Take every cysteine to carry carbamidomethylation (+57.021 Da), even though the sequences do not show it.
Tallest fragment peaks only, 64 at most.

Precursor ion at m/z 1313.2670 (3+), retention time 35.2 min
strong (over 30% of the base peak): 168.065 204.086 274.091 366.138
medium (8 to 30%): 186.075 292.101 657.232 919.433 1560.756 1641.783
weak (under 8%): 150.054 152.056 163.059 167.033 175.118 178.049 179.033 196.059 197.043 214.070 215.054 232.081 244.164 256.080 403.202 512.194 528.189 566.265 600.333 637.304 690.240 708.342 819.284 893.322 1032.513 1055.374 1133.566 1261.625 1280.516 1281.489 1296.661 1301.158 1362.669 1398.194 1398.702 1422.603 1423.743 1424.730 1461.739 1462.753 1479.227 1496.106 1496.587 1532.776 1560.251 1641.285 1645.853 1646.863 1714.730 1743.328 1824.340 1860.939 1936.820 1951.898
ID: VNLTTNTIAVTQTLPNAAYNNR, glycosylated (about 1549 Da of glycan, composition uncertain), probability 0.90
Precursor neutral mass: 3936.779 Da
Fragment matches:
  204.086 oxonium HexNAc
  366.138 oxonium HexHexNAc
  168.065 oxonium HexNAc-2H2O
  274.091 oxonium NeuAc-H2O
  186.075 oxonium HexNAc-H2O
  657.232 oxonium HexHexNAcNeuAc
  1560.756 Y4^2+ isotope
  292.101 oxonium NeuAc
  919.433 y8
  1641.783 Y5^2+ isotope
  528.189 oxonium Hex2HexNAc
  1560.251 Y4^2+
  1362.669 y12
  1296.661 Y1^2+
  1641.285 Y5^2+
  1532.776 y14
  1398.702 Y2^2+ isotope
  1479.227 Y3^2+
  1032.513 y9
  1133.566 y10
  1261.625 y11
  1462.753 y13 isotope
  1398.194 Y2^2+
  1461.739 y13
  566.265 y4
  637.304 y5
  1646.863 y15 isotope
  175.118 y1
  403.202 y3
  1645.853 y15
  1860.939 y17
  708.342 y6

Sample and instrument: Digestion enzyme: trypsin. The experiment used HCD for fragmentation.